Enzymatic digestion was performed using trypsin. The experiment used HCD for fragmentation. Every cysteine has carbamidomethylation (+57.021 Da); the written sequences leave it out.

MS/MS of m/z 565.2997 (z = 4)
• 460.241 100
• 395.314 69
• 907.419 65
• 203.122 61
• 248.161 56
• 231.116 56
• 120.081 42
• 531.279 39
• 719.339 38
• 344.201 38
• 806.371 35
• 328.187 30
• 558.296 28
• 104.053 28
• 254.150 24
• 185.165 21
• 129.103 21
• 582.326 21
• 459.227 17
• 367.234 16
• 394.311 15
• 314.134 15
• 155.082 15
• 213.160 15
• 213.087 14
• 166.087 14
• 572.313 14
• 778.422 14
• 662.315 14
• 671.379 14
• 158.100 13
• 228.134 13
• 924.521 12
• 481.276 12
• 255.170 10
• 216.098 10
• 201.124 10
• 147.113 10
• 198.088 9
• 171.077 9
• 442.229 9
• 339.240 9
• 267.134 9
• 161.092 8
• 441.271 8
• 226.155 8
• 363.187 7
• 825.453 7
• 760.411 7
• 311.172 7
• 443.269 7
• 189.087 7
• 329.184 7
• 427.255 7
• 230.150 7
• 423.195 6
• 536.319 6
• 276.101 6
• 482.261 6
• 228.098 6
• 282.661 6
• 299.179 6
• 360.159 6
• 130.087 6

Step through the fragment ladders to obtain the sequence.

At charge 4+, a precursor m/z of 565.2997 gives a neutral mass of 2257.170 Da.

Beginning at water plus a proton (19.018), read the y ions from the C-terminus:
y1 147.113: +128.095 = K
y2 248.161: +101.048 = T
y3 363.187: +115.026 = D
y4 460.241: +97.054 = P
y5 531.279: +71.038 = A
y6 662.315: +131.036 = M
y7 719.339: +57.024 = G
y8 806.371: +87.032 = S
y9 907.419: +101.048 = T
Mass difference, last y ion to MH+: 1350.76 = an unread stretch

We read the b series from the N-terminus, starting from a proton (1.007):
b2 231.116: +230.109 = maybe E + T, or M + V; order not shown
b3 344.201: +113.085 = L/I
b4 443.269: +99.068 = V
b5 558.296: +115.027 = D
b6 671.379: +113.083 = L/I
b8 825.453: +154.074 = maybe G + P; order not shown
b9 924.521: +99.068 = V

The complement of y 907.419 lies 427.24 from b 924.521: an unread stretch

These steps get as far as [gap 230.109]LVDL[gap 154.074]V[gap 427.24]TSGMAPDTK, leaving the gaps open. L stands for leucine or isoleucine, which have the same mass.

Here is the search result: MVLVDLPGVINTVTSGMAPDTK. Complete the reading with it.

Gap 230.109 -> MV (230.109)
Gap 154.074 -> PG (154.074)
Gap 427.24 -> INTV (427.243)
Peptide mass: 2257.170 Da (calculated).

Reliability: 99%
Explained peaks: 460.241: y4, 907.419: y9, 203.122: a2, 248.161: y2, 231.116: b2, 531.279: y5, 719.339: y7, 344.201: b3, 806.371: y8, 328.187: int. LVD, 558.296: b5, 104.053: imm. M, 254.150: int. PGV, 185.165: int. VL-CO, 129.103: y1-H2O, 582.326: int. PGVINT, 367.234: int. LPGV, 314.134: int. PDT, 155.082: int. PG, 213.160: int. VL, 213.087: int. PD, 662.315: y6, 671.379: b6, 228.134: int. IN, 924.521: b9, 481.276: int. PGVIN, 216.098: int. NT, 201.124: int. TV, 147.113: y1, 198.088: int. NT-H2O, 171.077: int. TS-H2O, 442.229: y4-H2O, 161.092: int. TS-CO, 441.271: int. LVDL, 363.187: y3, 825.453: b8, 311.172: int. INT-H2O, 443.269: b4, 189.087: int. TS, 329.184: int. INT, 427.255: int. VLVD, 230.150: y2-H2O, 276.101: int. SGM, 130.087: y1-NH3